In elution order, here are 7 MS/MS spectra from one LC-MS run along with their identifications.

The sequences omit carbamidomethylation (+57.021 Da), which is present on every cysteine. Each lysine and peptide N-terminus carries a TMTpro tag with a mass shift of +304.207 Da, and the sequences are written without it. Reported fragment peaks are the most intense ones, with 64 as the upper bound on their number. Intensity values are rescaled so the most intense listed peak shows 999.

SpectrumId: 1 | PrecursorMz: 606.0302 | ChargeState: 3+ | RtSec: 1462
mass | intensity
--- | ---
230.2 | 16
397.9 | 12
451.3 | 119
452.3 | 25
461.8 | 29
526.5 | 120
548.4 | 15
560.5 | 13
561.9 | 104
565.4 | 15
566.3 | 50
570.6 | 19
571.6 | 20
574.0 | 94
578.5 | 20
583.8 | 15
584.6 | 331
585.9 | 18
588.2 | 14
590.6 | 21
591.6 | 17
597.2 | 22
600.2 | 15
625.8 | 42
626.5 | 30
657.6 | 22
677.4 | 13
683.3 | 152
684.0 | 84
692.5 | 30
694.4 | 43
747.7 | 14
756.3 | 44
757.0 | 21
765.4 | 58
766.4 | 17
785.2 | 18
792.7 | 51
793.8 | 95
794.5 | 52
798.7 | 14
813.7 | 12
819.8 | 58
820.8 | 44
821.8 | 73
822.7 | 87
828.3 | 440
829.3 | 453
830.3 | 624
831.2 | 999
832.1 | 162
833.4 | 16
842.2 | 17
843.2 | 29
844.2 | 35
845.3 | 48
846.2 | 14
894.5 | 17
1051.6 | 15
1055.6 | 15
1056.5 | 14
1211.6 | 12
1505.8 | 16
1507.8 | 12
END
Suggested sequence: GKQEAQDK (fairly confident)
Theoretical neutral mass: 1815.0672 Da
Explained intensity: 16%
Bonds covered: 6 of 7
Protein match: Intersectin-1 (ITSN1, Q15811)
Order taken from the database: G1-K2
Fragment annotation: y1 (451.3), y2 (566.3), y3 (694.4), y4 (765.4), y5 (894.5), b2 (794.5), b3++ (461.8), b4 (1051.6), b4++ (526.5), b5++ (561.9), b6++ (625.8), b7++ (683.3), y1 isotope (452.3)

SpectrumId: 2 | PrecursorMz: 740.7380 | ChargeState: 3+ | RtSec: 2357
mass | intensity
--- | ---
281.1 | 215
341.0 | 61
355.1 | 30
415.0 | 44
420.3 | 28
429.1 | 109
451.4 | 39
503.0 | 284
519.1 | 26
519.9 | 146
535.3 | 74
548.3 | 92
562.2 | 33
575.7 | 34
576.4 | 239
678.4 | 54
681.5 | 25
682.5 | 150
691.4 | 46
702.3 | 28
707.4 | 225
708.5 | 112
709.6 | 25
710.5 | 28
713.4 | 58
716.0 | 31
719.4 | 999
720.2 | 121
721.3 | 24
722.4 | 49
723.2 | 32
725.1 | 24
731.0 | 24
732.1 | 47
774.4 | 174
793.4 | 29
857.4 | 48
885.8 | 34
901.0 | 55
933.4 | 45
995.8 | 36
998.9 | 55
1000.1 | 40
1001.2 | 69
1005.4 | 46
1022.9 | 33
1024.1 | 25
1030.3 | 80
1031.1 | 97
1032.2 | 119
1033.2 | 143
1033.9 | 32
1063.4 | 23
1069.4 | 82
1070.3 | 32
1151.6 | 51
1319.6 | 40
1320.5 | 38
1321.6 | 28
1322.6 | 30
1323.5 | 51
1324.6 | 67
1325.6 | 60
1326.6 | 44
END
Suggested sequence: DKGEIPDDM[+15.9949]GSK (fairly confident)
Theoretical neutral mass: 2219.1925 Da
Explained intensity: 18%
Bonds covered: 5 of 11
Protein match: Disks large homolog 1 (DLG1, Q12959)
Order taken from the database: K2-E4, P6-D7, D8-S11
Fragment annotation: y1 (451.4), y5 (857.4), y7 (1069.4), y7++ (535.3), y11++ (901.0), b1 (420.3), b4++ (519.9), b5 (1151.6), b5++ (576.4), b7++ (682.5), y7 isotope (1070.3)

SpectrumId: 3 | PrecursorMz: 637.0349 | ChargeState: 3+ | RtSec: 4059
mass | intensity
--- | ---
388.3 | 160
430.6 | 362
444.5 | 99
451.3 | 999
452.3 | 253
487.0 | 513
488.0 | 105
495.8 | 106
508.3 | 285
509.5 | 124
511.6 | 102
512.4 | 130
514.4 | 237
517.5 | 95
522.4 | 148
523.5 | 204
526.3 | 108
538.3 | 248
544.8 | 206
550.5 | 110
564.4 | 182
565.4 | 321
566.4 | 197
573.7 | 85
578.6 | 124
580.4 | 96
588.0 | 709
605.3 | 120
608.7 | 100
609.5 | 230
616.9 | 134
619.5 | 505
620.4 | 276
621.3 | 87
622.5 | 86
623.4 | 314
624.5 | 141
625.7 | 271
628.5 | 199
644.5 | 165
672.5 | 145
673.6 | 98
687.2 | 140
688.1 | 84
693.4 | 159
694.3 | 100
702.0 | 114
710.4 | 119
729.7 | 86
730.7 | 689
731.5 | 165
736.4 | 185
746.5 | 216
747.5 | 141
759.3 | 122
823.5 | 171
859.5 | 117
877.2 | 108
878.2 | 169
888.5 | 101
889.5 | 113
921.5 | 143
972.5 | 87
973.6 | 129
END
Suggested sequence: DAAAILLDEQNK (fairly confident)
Theoretical neutral mass: 1908.0813 Da
Explained intensity: 24%
Bonds covered: 6 of 11
Protein match: Zinc finger matrin-type protein 5 (ZMAT5, Q9UDW3)
Order taken from the database: D1-I5, D8-E9
Fragment annotation: y1 (451.3), y2 (565.4), y3 (693.4), b5 (746.5), b6 (859.5), b6++ (430.6), b7 (972.5), b7++ (487.0), y1 isotope (452.3)

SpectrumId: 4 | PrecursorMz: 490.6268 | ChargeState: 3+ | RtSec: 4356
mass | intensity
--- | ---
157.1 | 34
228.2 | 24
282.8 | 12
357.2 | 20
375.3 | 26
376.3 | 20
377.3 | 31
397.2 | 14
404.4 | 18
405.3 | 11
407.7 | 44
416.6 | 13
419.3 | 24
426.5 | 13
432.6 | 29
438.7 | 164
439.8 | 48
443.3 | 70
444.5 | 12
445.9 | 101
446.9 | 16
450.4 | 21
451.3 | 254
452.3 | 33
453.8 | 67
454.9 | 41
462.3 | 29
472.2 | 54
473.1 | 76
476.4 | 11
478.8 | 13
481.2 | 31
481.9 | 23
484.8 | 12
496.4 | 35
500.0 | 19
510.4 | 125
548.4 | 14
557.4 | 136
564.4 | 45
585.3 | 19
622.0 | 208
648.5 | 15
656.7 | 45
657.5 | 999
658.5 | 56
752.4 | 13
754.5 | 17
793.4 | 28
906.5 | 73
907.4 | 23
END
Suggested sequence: CNVDLLK (fairly confident)
Theoretical neutral mass: 1468.8569 Da
Explained intensity: 20%
Bonds covered: 3 of 6
Order taken from the database: C1-D4
Fragment annotation: y1 (451.3), y2 (564.4), b4 (793.4), b5 (906.5), b5++ (453.8), b6++ (510.4), y1 isotope (452.3), b5 isotope (907.4)

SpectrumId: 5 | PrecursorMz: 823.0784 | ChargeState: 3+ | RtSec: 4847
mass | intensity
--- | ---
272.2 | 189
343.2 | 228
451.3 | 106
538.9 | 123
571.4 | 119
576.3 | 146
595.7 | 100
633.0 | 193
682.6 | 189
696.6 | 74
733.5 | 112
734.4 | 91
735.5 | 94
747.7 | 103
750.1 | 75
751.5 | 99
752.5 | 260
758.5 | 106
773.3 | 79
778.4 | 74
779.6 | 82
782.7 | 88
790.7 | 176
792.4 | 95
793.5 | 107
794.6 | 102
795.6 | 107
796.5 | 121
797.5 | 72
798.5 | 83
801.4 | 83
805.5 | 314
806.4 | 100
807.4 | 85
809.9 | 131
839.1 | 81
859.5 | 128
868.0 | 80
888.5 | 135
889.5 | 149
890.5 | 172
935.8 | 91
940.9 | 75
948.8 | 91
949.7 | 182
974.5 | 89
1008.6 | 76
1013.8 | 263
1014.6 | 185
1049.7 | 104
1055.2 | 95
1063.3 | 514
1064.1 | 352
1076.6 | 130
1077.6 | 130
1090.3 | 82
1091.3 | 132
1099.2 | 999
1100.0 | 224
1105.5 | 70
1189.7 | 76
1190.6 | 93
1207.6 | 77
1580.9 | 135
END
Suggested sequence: ASQLDAWLEM[+15.9949]NPGYEVAPR (fairly confident)
Theoretical neutral mass: 2466.2174 Da
Explained intensity: 28%
Bonds covered: 11 of 18
Protein match: SWI/SNF-related matrix-associated actin-dependent regulator of chromatin subfamily A member 2 (SMARCA2, P51531)
Order taken from the database: A1-A6, E9-M10, P18-R19
Fragment annotation: y2 (272.2), y3 (343.2), y5 (571.4), y6 (734.4), y8 (888.5), y12++ (696.6), b6 (890.5), b7 (1076.6), b7++ (538.9), b8 (1189.7), b10++ (733.5), b11++ (790.7), b12++ (839.1), b15++ (1013.8), b16++ (1063.3), y7-H2O (773.3), b5-H2O (801.4)

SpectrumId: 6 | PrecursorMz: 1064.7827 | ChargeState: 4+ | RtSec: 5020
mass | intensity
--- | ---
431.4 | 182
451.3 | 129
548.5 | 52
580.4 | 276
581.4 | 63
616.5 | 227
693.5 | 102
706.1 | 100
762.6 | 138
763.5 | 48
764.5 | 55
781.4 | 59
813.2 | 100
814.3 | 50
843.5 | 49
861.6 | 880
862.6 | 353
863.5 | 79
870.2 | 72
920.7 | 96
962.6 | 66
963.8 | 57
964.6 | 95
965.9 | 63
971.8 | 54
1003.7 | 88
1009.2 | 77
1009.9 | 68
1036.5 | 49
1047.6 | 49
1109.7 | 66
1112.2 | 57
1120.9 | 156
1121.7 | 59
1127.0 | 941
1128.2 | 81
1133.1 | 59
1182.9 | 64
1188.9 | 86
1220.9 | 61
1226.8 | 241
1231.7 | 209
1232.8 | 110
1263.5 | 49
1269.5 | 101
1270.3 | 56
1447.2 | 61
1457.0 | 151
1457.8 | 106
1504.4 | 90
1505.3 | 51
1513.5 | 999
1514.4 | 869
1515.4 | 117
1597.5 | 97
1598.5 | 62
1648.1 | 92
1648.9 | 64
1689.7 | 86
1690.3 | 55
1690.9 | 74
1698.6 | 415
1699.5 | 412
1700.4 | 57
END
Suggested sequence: GHDLSPLASDILTNTSGSM[+15.9949]DEGDDYLPATTPALEK (confident)
Theoretical neutral mass: 4255.0975 Da
Explained intensity: 52%
Bonds covered: 16 of 34
Protein match: Microtubule-associated protein 2 (MAP2, P11137)
Order taken from the database: G1-A8, S9-I11, S16-M19, D20-Y25, P27-A28
Fragment annotation: y1 (451.3), y2 (580.4), y3 (693.5), y4 (764.5), y5 (861.6), y5++ (431.4), y6 (962.6), y9 (1231.7), y9++ (616.5), b8++ (548.5), b11++ (706.1), b12++ (762.6), b13++ (813.2), b14++ (870.2), b15++ (920.7), b19++ (1109.7), b25++ (1457.0), b26++ (1513.5), b28++ (1597.5), b29++ (1648.1), b30++ (1698.6), y5-H2O (843.5), b26-H2O++ (1504.4), y2 isotope (581.4), y5 isotope (862.6), y9 isotope (1232.8)

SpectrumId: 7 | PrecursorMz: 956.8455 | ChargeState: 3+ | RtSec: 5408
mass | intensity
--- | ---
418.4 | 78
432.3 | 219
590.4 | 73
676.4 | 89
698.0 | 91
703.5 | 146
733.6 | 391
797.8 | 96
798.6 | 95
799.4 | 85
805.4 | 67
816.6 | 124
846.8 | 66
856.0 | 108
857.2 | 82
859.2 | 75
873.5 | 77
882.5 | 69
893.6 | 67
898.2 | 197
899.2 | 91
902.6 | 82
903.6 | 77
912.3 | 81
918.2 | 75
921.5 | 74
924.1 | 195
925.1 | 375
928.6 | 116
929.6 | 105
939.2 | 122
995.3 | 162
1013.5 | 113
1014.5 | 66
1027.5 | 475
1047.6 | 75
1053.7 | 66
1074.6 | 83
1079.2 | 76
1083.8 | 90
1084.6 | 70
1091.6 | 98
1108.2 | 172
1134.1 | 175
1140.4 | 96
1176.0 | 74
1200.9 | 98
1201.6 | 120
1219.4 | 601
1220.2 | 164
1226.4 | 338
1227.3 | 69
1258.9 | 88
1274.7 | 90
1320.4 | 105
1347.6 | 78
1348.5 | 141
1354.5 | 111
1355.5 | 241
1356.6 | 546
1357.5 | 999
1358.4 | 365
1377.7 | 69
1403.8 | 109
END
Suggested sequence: LTAIIEEAEEAPGARPQLQDAWR (confident)
Theoretical neutral mass: 2867.5102 Da
Explained intensity: 33%
Bonds covered: 11 of 22
Protein match: Epiplakin (EPPK1, P58107)
Order taken from the database: T2-A3, A8-E9, P12-R15, P16-D20, A21-W22
Fragment annotation: y3 (432.3), y8 (1013.5), y12++ (698.0), y13++ (733.6), y14++ (797.8), y16++ (898.2), y19++ (1083.8), y20++ (1140.4), y22++ (1226.4), b1 (418.4), b3 (590.4), b4 (703.5), b5 (816.6), b7 (1074.6), b9 (1274.7), b10 (1403.8), b15++ (928.6), b20++ (1219.4), b22++ (1347.6), y12-NH3 (1377.7), y8 isotope (1014.5)

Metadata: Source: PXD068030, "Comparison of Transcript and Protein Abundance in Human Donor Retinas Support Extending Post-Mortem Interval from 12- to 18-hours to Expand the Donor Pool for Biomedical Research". The biological source of the sample is Homo sapiens. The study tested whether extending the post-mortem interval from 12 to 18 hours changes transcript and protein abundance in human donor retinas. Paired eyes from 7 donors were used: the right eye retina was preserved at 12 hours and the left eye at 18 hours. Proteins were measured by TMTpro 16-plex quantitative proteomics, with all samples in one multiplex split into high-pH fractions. Proteins were subjected to digestion with trypsin. The spectra come from Orbitrap Eclipse, and fragmentation was by CID. Expect fragment mass errors of up to 0.5 m/z.